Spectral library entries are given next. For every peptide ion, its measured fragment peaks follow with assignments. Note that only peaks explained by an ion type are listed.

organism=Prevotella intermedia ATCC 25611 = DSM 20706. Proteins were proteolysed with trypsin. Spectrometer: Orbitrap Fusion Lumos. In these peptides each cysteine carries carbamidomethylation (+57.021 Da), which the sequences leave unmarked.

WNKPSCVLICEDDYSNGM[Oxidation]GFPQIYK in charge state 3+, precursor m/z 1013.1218
[129.102, 20] y1-H2O
[133.042, 8] imm(C(cam))
[136.075, 18] imm(Y)
[147.113, 10] y1
[159.092, 13] imm(W)
[226.118, 21] internal PQ
[243.145, 8] internal NK
[290.081, 11] internal CE
[310.176, 30] y2
[339.203, 19] internal PQI
[412.198, 9] b3-NH3
[423.260, 14] y3
[429.223, 9] b3
[444.190, 14] internal PSCV
[520.132, 10] internal CEDD
[557.277, 17] internal PSCVL
[648.371, 100] y5
[670.360, 10] internal PSCVLI
[773.341, 8] b6
[852.461, 25] y7
[872.408, 17] b7
[985.492, 19] b8
[992.514, 12] y9-CH4SO
[1056.517, 14] y9
[1098.572, 16] b9
[1170.560, 9] y10
Chance of being right: 99%

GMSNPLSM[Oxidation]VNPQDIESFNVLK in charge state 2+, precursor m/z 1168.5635
[189.069, 10] b2
[202.082, 8] internal SN
[260.196, 15] y2
[298.176, 11] internal PLS
[341.145, 6] internal PQD
[445.212, 7] internal PLSM[Oxidation]
[470.170, 7] b5-NH3
[473.308, 12] y4
[487.197, 7] b5
[544.278, 14] internal PLSM[Oxidation]V
[600.281, 6] b6
[620.377, 9] y5
[658.322, 16] internal PLSM[Oxidation]VN
[707.408, 19] y6
[834.348, 7] b8
[836.448, 22] y7
[869.417, 8] b9-CH4SO
[933.416, 11] b9
[949.534, 15] y8
[973.994, 7] y17^2
[1064.561, 14] y9
[1271.656, 7] y11-H2O
[1272.648, 8] y11-NH3
[1289.670, 100] y11
[1386.687, 9] y12-NH3
[1403.714, 49] y12
[1502.781, 22] y13
[1672.854, 11] y15-CH4SO
[1736.848, 13] y15
Chance of being right: 99%

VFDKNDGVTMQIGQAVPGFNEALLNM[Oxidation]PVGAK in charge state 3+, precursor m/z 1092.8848
[155.081, 12] internal PG
[186.087, 19] internal GQ
[219.149, 12] a2
[257.124, 26] internal GQA
[275.171, 20] y3
[299.171, 16] internal QIG
[361.154, 20] internal TMQ
[416.193, 18] internal PGFN
[471.292, 50] y5
[545.236, 17] internal PGFNE
[554.330, 13] y6-CH4SO
[616.274, 17] internal PGFNEA
[668.373, 29] y7-CH4SO
[719.337, 15] b6
[732.370, 25] y7
[755.407, 18] y15-CH4SO^2
[755.909, 19] y15-CH4SO^2 isotope
[776.357, 14] b7
[781.457, 24] y8-CH4SO
[787.406, 40] y15^2
[802.891, 13] b15^2
[803.391, 16] b15^2 isotope
[845.454, 28] y8
[875.426, 36] b8
[894.539, 19] y9-CH4SO
[958.539, 21] y9
[965.578, 17] y10-CH4SO
[976.474, 18] b9
[1029.576, 19] y10
[1107.514, 16] b10
[1208.660, 11] y12-CH4SO
[1235.574, 29] b11
[1272.657, 12] y12
[1509.804, 100] y15-CH4SO
[1573.802, 80] y15
[1703.839, 11] b16
Chance of being right: 99%